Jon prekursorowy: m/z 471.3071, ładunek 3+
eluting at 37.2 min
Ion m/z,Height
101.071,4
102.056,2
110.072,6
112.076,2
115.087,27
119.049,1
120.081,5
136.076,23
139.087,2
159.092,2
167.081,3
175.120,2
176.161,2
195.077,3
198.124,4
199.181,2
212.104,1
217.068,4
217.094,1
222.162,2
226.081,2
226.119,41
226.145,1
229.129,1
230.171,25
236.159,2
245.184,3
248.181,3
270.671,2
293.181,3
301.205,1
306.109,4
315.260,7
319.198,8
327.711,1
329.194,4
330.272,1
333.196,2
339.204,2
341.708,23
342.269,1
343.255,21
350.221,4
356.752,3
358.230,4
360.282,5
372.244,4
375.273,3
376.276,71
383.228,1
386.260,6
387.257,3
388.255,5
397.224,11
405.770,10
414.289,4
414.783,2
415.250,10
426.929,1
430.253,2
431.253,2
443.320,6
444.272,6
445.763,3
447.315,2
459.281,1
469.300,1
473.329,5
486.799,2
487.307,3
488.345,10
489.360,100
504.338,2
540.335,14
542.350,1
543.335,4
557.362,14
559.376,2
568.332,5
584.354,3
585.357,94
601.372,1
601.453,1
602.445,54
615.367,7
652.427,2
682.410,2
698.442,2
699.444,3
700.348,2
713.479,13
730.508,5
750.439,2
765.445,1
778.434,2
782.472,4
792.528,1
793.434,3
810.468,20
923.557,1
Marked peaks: 101.071 [Imm-Q], 198.124 [int(PQ-28)], 212.104 [int(NP)], 226.119 [int(PQ)], 230.171 [cleaved tag], 245.184 [y2^2+], 315.260 [a1], 339.204 [int(PQI)], 343.255 [b1], 376.276 [y1], 405.770 [y5-17^2+], 443.320 [a2], 489.360 [y2], 557.362 [a3], 568.332 [b3-17], 585.357 [b3], 602.445 [y3], 682.410 [b4], 713.479 [y4-17], 730.508 [y4], 782.472 [a5], 810.468 [b5], 923.557 [b6]
Best match: [TMT6plex]-IQNPQILK[TMT6plex]
Posterior probability: 99%
Modified residues: a TMT 6/10/11-plex tag on the N-terminus and a TMT 6/10/11-plex tag on K8; Precursor mass error: +2.2 ppm; Matched intensity: 62%; Taxon: Rattus norvegicus; Precursor neutral mass: 1410.899 Da

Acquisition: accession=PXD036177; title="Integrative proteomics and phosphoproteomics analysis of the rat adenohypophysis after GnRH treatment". The specimen is from Rattus norvegicus. Experimental condition: material: adenohypophysis; multiplexed conditions: negative control and GnRH (gonadorelin) treated. Protein cleavage by trypsin. MS instrument: Q Exactive HF | fragmentation: HCD.